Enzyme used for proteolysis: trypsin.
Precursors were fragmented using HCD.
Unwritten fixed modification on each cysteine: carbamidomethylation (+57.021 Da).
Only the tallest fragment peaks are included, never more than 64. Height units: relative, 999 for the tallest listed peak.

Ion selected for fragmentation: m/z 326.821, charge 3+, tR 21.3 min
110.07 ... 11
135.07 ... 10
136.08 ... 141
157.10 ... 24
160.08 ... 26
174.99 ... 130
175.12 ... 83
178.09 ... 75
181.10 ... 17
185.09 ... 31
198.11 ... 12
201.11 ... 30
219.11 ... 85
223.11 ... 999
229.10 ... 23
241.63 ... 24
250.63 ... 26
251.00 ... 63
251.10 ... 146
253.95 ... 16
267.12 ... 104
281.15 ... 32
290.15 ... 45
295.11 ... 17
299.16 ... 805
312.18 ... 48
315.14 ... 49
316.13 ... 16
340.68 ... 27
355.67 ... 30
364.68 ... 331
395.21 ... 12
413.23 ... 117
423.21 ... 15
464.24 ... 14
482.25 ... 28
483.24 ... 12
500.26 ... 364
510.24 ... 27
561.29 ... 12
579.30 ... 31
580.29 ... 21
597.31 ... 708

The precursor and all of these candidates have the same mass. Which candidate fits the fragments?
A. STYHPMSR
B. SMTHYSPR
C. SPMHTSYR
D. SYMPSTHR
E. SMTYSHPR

It is D, SYMPSTHR. b and y ions with a match: 1 for A, 2 for B, 3 for C, 9 for D and 1 for E.

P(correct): 0.99
Assigned peaks:
110.07  immonium H
136.08  immonium Y
157.10  int. PS-CO
175.12  y(1)
185.09  int. PS
198.11  y(3)-H2O²⁺
201.11  int. MP-CO
223.11  a(2)
229.10  int. MP
241.63  y(4)-H2O²⁺
250.63  y(4)²⁺
251.10  b(2)
267.12  int. YM-CO
290.15  y(5)-H2O²⁺
295.11  int. YM
299.16  y(5)²⁺
312.18  y(2)
316.13  int. MPS
355.67  y(6)-H2O²⁺
364.68  y(6)²⁺
413.23  y(3)
482.25  y(4)-H2O
500.26  y(4)
579.30  y(5)-H2O
597.31  y(5)